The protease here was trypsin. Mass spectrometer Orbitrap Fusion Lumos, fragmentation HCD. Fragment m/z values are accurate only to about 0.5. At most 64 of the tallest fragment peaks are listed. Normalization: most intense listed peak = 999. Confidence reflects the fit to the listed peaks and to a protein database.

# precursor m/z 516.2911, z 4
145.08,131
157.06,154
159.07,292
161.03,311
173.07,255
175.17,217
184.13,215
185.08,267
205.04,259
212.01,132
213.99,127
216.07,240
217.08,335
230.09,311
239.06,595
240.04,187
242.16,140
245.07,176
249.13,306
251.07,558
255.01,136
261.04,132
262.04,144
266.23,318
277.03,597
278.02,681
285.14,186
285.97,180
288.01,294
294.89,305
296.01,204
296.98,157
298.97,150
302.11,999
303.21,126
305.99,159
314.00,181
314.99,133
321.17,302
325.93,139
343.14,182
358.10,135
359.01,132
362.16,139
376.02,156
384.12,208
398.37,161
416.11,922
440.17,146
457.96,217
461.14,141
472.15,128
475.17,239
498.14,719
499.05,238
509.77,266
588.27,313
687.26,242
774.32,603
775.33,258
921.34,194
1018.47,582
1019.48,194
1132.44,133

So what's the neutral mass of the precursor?
Result 2061.135 Da; calc: (m/z − 1.00728) × 4.

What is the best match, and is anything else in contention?
TGAINTTTAVNPFSVLATKR (0.99)

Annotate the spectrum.
ion	m/z
y7	774.32
y9	1018.47
y5	588.27
b3	230.09
y5++	294.89
b2	159.07
y9++	509.77
y7 M+1	775.33
y6	687.26
y4	475.17
y1	175.17
y9 M+1	1019.48
y8	921.34
y2-H2O	285.14
b4	343.14
y1-H2O	157.06
b5-NH3	440.17
y8++	461.14
y10	1132.44
b3-H2O	212.01